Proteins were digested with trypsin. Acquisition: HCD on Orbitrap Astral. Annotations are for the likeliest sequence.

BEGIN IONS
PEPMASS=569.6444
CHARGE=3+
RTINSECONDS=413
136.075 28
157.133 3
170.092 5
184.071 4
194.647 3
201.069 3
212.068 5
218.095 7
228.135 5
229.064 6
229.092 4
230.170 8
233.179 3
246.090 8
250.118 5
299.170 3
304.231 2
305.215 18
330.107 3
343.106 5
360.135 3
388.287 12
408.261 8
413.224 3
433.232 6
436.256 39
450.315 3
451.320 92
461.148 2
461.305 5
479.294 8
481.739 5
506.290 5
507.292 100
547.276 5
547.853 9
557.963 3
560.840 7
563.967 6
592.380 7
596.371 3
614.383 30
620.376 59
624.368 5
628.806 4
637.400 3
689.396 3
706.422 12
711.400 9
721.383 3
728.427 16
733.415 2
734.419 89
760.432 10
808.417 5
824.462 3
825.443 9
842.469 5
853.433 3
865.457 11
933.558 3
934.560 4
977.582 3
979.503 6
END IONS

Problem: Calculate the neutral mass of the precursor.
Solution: Neutral mass = 3 × (m/z − 1.00728) = 1705.911 Da.

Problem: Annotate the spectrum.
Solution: {"451.320": "y1 +K(tmtpro)", "614.383": "y2 +Y", "728.427": "y3 +N", "842.469": "y4 +N", "436.256": "b1 +(tmtpro)-M", "507.292": "b2 +A", "620.376": "b3 +L", "734.419": "b4 +N", "865.457": "b5 +M", "979.503": "b6 +N", "596.371": "y2-H2O", "711.400": "y3-NH3", "824.462": "y4-H2O", "825.443": "y4-NH3", "413.224": "y4-NH3++", "408.261": "a1", "479.294": "a2", "592.380": "a3", "706.422": "a4", "563.967": "p-NH3+++", "218.095": "internal NM-CO", "228.135": "internal LN", "229.092": "internal NN", "246.090": "internal NM", "299.170": "internal ALN", "360.135": "internal NMN", "136.075": "immonium Y", "305.215": "intact tag"}

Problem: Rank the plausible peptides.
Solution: (tmtpro)-MALNMNNYK(tmtpro) (very strong, 99%)

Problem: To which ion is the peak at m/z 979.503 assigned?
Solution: The peak at m/z 979.503 belongs to b6, i.e. the first 6 residues (MALNMN), charge 1+.

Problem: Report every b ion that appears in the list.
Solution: b1, b2, b3, b4, b5 and b6.